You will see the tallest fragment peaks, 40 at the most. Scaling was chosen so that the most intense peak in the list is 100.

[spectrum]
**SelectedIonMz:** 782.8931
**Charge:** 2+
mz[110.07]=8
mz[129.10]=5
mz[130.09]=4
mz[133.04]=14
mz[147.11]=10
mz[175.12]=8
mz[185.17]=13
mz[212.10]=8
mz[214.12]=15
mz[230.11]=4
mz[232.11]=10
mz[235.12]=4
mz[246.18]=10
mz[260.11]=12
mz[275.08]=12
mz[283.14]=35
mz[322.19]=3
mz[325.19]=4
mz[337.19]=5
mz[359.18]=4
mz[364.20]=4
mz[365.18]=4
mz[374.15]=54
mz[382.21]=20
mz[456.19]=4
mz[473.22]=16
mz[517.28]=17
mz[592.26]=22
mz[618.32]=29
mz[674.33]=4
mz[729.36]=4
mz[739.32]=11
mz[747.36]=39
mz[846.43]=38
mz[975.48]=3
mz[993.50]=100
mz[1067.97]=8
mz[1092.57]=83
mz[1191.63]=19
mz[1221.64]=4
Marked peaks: y1 at 175.12, y5 at 517.28, y6 at 618.32, y7 at 747.36, y8 at 846.43, y9 at 993.50, y10 at 1092.57, y11 at 1191.63, b2 at 214.12, b3 at 374.15, b4 at 473.22, y7-18 at 729.36, y7-18^2 at 365.18, y9-18 at 975.48, b4-17 at 456.19, int(C(cam)V-28) at 232.11, int(C(cam)V) at 260.11, int(NC(cam)) at 275.08, int(C(cam)VV) at 359.18, imm. C(cam) at 133.04
Top hit: VNC(cam)VVFVETPTSGR - 0.99
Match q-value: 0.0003 | Protein match: UspA domain-containing protein (NEMVEDRAFT_v1g211421, A7SFD3) | Neutral mass: 1563.772 Da

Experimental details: The specimen is from Nematostella vectensis. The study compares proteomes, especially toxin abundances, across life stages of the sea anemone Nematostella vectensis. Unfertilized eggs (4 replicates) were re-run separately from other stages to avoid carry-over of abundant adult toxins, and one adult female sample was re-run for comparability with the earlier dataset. Eggs dejellied with cysteine; lysis in 8 M urea/ammonium bicarbonate, DTT/iodoacetamide, trypsin digestion, C18 StageTip desalting; nanoUHPLC 180-min gradient on 50 cm PepMap C18, Q Exactive Plus, data-dependent top-15 HCD. The sample was digested using trypsin. Note that fragments of known charge are reported as if singly charged.